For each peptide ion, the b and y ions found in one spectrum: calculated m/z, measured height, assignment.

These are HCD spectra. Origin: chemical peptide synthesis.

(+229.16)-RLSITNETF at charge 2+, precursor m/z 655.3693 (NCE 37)
166.086; 539 y1
267.134; 490 y2
386.271; 170 b1
400.763; 280 b5^2
457.785; 659 b6^2
522.306; 999 b7^2
572.830; 340 b8^2
586.387; 150 b3
699.471; 120 b4
800.519; 120 b5
914.562; 509 b6
1043.605; 430 b7

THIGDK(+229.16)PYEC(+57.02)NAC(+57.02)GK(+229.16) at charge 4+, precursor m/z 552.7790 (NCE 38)
217.152; 20 y2^2
239.114; 529 b2
297.168; 120 y3^2
326.857; 20 b7^3
332.686; 20 y4^2
352.198; 180 b3
376.276; 220 y1
409.219; 10 b4
433.297; 999 y2
441.256; 380 b6^2
489.782; 50 b7^2
524.246; 50 b5
571.314; 190 b8^2
593.328; 619 y3
635.835; 200 b9^2
664.365; 120 y4
715.850; 70 b10^2
772.872; 90 b11^2
778.408; 20 y5
808.390; 20 b12^2
881.504; 40 b6

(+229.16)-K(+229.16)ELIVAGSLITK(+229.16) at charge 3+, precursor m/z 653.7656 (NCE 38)
294.218; 30 b1^2
358.739; 380 b2^2
376.276; 480 y1
415.281; 679 b3^2
471.823; 999 b4^2
477.323; 699 y2
521.357; 779 b5^2
556.876; 480 b6^2
585.387; 410 b7^2
590.407; 549 y3
628.903; 619 b8^2
685.445; 160 b9^2
703.492; 180 y4
716.471; 70 b2
741.987; 50 b10^2
790.524; 120 y5
829.555; 110 b3
847.545; 400 y6
918.582; 310 y7
942.639; 100 b4
1017.651; 200 y8
1041.707; 60 b5
1112.744; 40 b6
1130.735; 40 y9
1256.798; 60 b8
1369.882; 30 b9

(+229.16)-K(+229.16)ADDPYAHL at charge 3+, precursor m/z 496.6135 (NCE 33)
269.161; 230 y2
340.198; 50 y3
387.250; 140 b3^2
444.763; 999 b4^2
493.290; 170 b5^2
574.821; 460 b6^2
600.314; 110 y5
610.340; 749 b7^2
888.519; 10 b4

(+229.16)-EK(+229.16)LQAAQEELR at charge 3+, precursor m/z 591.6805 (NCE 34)
175.119; 390 y1
288.203; 999 y2
358.739; 130 b2^2
359.213; 70 b1
415.281; 130 b3^2
417.246; 120 y3
479.310; 340 b4^2
514.829; 250 b5^2
546.288; 40 y4
550.347; 230 b6^2
614.377; 260 b7^2
674.347; 30 y5
678.898; 340 b8^2
707.914; 60 y10^2
743.419; 519 b9^2
745.384; 90 y6
799.961; 120 b10^2
816.421; 100 y7
944.480; 30 y8
957.613; 10 b4
1028.651; 10 b5
1057.564; 20 y9
1099.688; 20 b6

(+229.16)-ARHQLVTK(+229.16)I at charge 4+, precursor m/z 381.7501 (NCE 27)
132.102; 120 y1
241.480; 40 b4^3
279.175; 40 b5^3
297.687; 30 b3^2
345.880; 20 b7^3
361.717; 220 b4^2
418.259; 400 b5^2
464.966; 999 b8^3
467.793; 200 b6^2
489.360; 200 y2
518.317; 40 b7^2
590.407; 130 y3
689.476; 10 y4

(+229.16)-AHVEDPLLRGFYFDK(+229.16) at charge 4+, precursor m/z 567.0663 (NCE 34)
219.637; 190 b2^2
269.171; 150 b3^2
301.207; 90 b1
319.689; 90 y3^2
333.692; 250 b4^2
376.276; 220 y1
391.206; 519 b5^2
438.266; 829 b2
439.732; 40 b6^2
488.944; 40 b11^3
491.303; 210 y2
495.620; 70 y10^3
533.963; 20 y11^3
537.335; 80 b3
543.298; 20 b12^3
581.316; 20 y7^2
637.858; 110 y8^2
638.371; 190 y3
666.377; 30 b4
694.400; 90 y9^2
732.912; 80 b11^2
742.927; 999 y10^2
781.404; 130 b5
800.440; 220 y11^2
801.434; 120 y4
814.443; 80 b12^2
864.962; 150 y12^2
914.496; 10 y13^2
1005.524; 20 y6

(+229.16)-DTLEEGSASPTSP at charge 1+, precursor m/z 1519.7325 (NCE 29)
345.197; 50 b1
401.203; 40 y4
446.245; 40 b2
488.235; 20 y5
559.329; 80 b3
688.371; 180 b4
817.414; 280 b5
874.436; 130 b6
961.468; 220 b7
1032.505; 450 b8
1119.537; 999 b9
1216.589; 30 b10
1317.637; 190 b11
1404.669; 350 b12

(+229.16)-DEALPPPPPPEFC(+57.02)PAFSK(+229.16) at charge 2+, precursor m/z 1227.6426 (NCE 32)
345.197; 60 b1
376.276; 30 y1
463.308; 40 y2
474.240; 110 b2
545.277; 440 b3
610.376; 20 y3
656.334; 20 y9^2
658.361; 999 b4
704.860; 240 y10^2
753.387; 310 y11^2
755.414; 240 b5
778.466; 110 y5
801.913; 939 y12^2
850.439; 210 y13^2
852.466; 50 b6
898.966; 430 y14^2
938.497; 40 y6
949.519; 20 b7
1085.565; 20 y7
1311.661; 30 y9
1408.713; 90 y10
1505.766; 90 y11
1602.819; 140 y12
1699.872; 40 y13
1796.924; 40 y14